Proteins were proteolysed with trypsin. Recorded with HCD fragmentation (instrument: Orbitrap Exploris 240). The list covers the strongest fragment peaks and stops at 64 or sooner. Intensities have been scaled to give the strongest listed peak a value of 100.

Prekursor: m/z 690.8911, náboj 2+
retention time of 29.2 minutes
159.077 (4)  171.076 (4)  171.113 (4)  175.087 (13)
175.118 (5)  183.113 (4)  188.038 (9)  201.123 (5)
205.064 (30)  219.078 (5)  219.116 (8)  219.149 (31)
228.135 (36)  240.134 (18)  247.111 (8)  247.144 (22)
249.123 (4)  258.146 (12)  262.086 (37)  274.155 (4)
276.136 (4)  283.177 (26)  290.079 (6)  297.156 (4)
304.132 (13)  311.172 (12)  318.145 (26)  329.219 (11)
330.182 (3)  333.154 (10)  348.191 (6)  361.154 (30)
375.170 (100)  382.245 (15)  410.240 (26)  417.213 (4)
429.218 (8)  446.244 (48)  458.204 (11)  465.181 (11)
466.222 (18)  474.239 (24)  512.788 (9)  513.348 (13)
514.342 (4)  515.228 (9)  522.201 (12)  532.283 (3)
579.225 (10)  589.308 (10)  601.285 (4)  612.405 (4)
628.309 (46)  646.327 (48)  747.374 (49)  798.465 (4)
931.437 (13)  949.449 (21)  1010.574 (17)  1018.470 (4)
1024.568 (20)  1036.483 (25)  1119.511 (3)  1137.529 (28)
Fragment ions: 513.348 = y5 | 612.405 = y6 +V | 798.465 = y8 +AD | 1024.568 = y10 +PE | 512.788 = y10++ | 201.123 = b2 +LS | 258.146 = b3 +G | 183.113 = b2-H2O | 240.134 = b3-H2O
ID: LSGVPEADVPGLVK (strong, 90%)
Modifications: none; Monoisotopic mass: 1379.7660 Da; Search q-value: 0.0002